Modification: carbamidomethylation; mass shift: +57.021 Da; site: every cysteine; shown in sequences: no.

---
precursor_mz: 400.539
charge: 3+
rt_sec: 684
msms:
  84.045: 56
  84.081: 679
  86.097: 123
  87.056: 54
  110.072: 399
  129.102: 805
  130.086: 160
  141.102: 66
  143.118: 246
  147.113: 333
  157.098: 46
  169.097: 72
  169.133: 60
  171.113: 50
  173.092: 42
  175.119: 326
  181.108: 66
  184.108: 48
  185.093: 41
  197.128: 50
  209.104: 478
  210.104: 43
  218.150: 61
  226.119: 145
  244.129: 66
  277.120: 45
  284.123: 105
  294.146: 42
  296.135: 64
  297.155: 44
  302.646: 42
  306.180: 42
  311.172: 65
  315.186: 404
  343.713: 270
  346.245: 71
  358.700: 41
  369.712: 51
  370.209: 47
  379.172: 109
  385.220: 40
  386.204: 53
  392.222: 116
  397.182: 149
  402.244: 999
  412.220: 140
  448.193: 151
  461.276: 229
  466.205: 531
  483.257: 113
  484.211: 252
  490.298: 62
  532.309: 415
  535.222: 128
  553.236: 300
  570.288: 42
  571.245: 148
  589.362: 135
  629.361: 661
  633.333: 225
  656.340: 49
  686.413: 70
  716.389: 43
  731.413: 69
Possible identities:
* HASTSSPADKAK (prob. 0.99)
Bonds covered: 10 of 11
From protein: E3 ubiquitin-protein ligase UBR4 (UBR4, Q5T4S7)
Species: Homo sapiens
Stretches of unproven order: H1-A2
Interpreted peaks:
  147.113 y1 +K
  218.150 y2 +A
  346.245 y3 +K
  461.276 y4 +D
  532.309 y5 +A
  629.361 y6 +P
  315.186 y6²⁺
  716.389 y7 +S
  358.700 y7²⁺
  209.104 b2 +HA
  296.135 b3 +S
  397.182 b4 +T
  484.211 b5 +S
  571.245 b6 +S
  129.102 y1-H2O
  130.086 y1-NH3
  306.180 y6-H2O²⁺
  379.172 b4-H2O
  466.205 b5-H2O
  553.236 b6-H2O
  277.120 b6-H2O²⁺
  181.108 a2
  141.102 PA-CO internal
  157.098 SP-CO internal
  169.097 PA internal
  185.093 SP internal
  244.129 DK internal
  284.123 PAD internal
  386.204 ADKA internal
  412.220 PADK internal
  483.257 PADKA internal
  84.081 immonium K-NH3
  110.072 immonium H

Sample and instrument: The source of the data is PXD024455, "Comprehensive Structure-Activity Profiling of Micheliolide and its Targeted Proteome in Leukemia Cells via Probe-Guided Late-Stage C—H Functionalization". This one is from Homo sapiens. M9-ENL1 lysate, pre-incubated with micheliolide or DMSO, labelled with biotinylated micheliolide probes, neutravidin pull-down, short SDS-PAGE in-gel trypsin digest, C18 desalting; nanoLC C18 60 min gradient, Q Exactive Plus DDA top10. Sample details: strain: M9-ENL1; material: cell lysate; extract: neutravidin pull-down with biotinylated micheliolide probe. Protease: trypsin. Precursors were fragmented using HCD; instrument: Q Exactive Plus.